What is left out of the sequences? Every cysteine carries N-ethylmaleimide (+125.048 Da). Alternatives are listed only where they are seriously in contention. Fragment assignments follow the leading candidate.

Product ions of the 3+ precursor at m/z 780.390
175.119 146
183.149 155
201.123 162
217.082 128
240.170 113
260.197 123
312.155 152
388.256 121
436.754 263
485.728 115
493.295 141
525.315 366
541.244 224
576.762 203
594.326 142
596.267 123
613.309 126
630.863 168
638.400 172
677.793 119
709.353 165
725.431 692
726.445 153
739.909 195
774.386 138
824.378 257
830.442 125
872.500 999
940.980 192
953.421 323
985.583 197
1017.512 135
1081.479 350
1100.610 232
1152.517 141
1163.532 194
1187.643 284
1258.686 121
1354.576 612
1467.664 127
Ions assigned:
m/z 260.197: y2 +IK
m/z 388.256: y3 +Q
m/z 525.315: y4 +H
m/z 638.400: y5 +L
m/z 725.431: y6 +S
m/z 872.500: y7 +F
m/z 436.754: y7++
m/z 985.583: y8 +I
m/z 493.295: y8++
m/z 1100.610: y9 +D
m/z 1187.643: y10 +S
m/z 594.326: y10++
m/z 1258.686: y11 +A
m/z 940.980: y16++
m/z 217.082: b2 +DT
m/z 596.267: b5 +LEH
m/z 709.353: b6 +L
m/z 824.378: b7 +D
m/z 953.421: b8 +E
m/z 1081.479: b9 +Q
m/z 541.244: b9++
m/z 1152.517: b10 +A
m/z 576.762: b10++
m/z 1354.576: b12 +SD
m/z 677.793: b12++
m/z 1467.664: b13 +I
m/z 312.155: b3-H2O
m/z 774.386: prec-H2O+++
m/z 201.123: internal-SL
Peptide candidates:
1) DTLEHLDEQASDIFSLHQIK, 99%
PTMs: none
Molecular formula: C102H159N27O36
Calculated monoisotopic mass: 2338.1441 Da
Cleavages seen: 16 of 19
Source protein: Phosphatidylinositol 4-kinase alpha (Pi4KIIIalpha, Q9U1K8)
Location: 367-386
Taxon: Drosophila melanogaster
Order not shown by the fragments: D1-T2, L3-E4, I19-K20

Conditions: The sample originates from Drosophila melanogaster. Experimental condition: strain: S2R+; material: cells; genotype: control knockdown (lacZ dsRNA). Proteolysis was carried out with trypsin. Instrument = Q Exactive Plus; fragmentation = HCD.